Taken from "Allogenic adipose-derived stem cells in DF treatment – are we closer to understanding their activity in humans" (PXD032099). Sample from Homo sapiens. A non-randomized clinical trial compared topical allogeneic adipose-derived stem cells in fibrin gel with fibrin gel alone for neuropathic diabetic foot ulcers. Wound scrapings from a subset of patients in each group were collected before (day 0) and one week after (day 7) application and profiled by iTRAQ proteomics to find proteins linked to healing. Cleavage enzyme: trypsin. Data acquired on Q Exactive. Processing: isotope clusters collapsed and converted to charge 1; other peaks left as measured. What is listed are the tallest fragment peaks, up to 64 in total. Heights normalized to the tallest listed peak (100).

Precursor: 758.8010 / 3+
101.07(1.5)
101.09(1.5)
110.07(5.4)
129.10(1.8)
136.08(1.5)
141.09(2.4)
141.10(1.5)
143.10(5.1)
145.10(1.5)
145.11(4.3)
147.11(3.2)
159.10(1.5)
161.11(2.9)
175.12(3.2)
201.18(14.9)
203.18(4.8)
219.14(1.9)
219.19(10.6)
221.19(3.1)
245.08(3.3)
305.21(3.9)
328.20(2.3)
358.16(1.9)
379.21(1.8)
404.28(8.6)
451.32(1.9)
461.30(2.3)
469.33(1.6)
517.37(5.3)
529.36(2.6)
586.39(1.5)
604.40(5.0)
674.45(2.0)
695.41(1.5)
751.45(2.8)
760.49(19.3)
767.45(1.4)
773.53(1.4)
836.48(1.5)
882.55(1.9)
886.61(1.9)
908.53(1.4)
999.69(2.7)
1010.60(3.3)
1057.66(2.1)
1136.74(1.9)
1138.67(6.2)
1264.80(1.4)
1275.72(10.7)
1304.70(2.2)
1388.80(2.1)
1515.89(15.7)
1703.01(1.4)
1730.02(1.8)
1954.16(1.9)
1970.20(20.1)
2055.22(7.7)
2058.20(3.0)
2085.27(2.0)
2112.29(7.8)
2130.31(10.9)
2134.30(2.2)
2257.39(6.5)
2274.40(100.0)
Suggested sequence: LK[+304.2054]QVLLHQQAK[+304.2054]FGR
Posterior probability: 90%
Modified residues: an iTRAQ 8-plex tag on K2 and an iTRAQ 8-plex tag on K11 | Precursor mass error: -5.9 ppm | Matched intensity: 43% | Order taken from the database: L1-Q3, A10-K11, F12-G13
Fragment matches:
101.07(1.5) (imm. Q)
101.09(1.5) (n/a)
110.07(5.4) (imm. H)
129.10(1.8) (n/a)
136.08(1.5) (n/a)
141.09(2.4) (n/a)
141.10(1.5) (n/a)
143.10(5.1) (n/a)
145.10(1.5) (n/a)
145.11(4.3) (n/a)
147.11(3.2) (n/a)
159.10(1.5) (n/a)
161.11(2.9) (n/a)
175.12(3.2) (y(1))
201.18(14.9) (n/a)
203.18(4.8) (n/a)
219.14(1.9) (n/a)
219.19(10.6) (n/a)
221.19(3.1) (n/a)
245.08(3.3) (n/a)
305.21(3.9) (tag ion)
328.20(2.3) (n/a)
358.16(1.9) (n/a)
379.21(1.8) (y(3))
404.28(8.6) (n/a)
451.32(1.9) (n/a)
461.30(2.3) (n/a)
469.33(1.6) (n/a)
517.37(5.3) (n/a)
529.36(2.6) (b(2)-NH3)
586.39(1.5) (n/a)
604.40(5.0) (n/a)
674.45(2.0) (b(3))
695.41(1.5) (n/a)
751.45(2.8) (y(10) 2+)
760.49(19.3) (n/a)
767.45(1.4) (n/a)
773.53(1.4) (b(4))
836.48(1.5) (n/a)
882.55(1.9) (y(5))
886.61(1.9) (b(5))
908.53(1.4) (n/a)
999.69(2.7) (b(6))
1010.60(3.3) (y(6))
1057.66(2.1) (n/a)
1136.74(1.9) (b(7))
1138.67(6.2) (y(7))
1264.80(1.4) (b(8))
1275.72(10.7) (y(8))
1304.70(2.2) (n/a)
1388.80(2.1) (y(9))
1515.89(15.7) (n/a)
1703.01(1.4) (n/a)
1730.02(1.8) (n/a)
1954.16(1.9) (n/a)
1970.20(20.1) (n/a)
2055.22(7.7) (n/a)
2058.20(3.0) (n/a)
2085.27(2.0) (n/a)
2112.29(7.8) (n/a)
2130.31(10.9) (n/a)
2134.30(2.2) (n/a)
2257.39(6.5) (n/a)
2274.40(100.0) (parent)